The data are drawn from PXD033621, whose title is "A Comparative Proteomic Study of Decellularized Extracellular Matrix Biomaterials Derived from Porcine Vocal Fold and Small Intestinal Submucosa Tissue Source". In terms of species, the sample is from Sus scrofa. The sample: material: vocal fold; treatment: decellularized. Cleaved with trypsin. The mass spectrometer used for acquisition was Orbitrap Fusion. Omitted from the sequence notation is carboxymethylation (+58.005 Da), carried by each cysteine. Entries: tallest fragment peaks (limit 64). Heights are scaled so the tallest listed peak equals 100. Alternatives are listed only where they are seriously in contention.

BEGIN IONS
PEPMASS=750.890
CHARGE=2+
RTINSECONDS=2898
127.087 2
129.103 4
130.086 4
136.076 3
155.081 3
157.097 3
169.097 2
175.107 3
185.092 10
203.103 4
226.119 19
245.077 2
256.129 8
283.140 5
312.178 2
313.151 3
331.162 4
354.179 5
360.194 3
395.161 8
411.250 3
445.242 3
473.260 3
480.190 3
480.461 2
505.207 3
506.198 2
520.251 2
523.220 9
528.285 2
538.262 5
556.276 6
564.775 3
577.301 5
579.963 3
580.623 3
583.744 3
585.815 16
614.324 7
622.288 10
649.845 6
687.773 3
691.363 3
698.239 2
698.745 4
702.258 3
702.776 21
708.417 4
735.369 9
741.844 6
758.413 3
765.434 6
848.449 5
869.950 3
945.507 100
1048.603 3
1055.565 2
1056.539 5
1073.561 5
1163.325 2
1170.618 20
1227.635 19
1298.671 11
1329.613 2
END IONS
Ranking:
* TTAGPQPLLVQSCK (99%)
PTMs: only the fixed ones | Chemical formula: C64H109N17O22S | Calculated monoisotopic mass: 1499.7654 Da | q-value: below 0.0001
Fragment ions: 127.09 is internal GP-CO, 129.10 is y1-H2O, 130.09 is y1-NH3, 155.08 is internal GP, 175.11 is a2, 185.09 is b2-H2O, 203.10 is b2, 226.12 is internal PQ, 256.13 is b3-H2O, 283.14 is internal GPQ, 313.15 is b4-H2O, 331.16 is b4, 354.18 is internal AGPQ, 395.16 is y3, 473.26 is y8^2, 505.21 is y4-H2O, 506.20 is y4-NH3, 523.22 is y4, 528.29 is y9-H2O^2, 538.26 is b6-H2O, 556.28 is b6, 577.30 is y10-NH3^2, 585.82 is y10^2, 614.32 is y11^2, 622.29 is y5, 649.85 is y12^2, 691.36 is y13-H2O^2, 735.37 is y6, 848.45 is y7, 945.51 is y8, 1055.57 is y9-H2O, 1056.54 is y9-NH3, 1073.56 is y9, 1170.62 is y10, 1227.64 is y11, 1298.67 is y12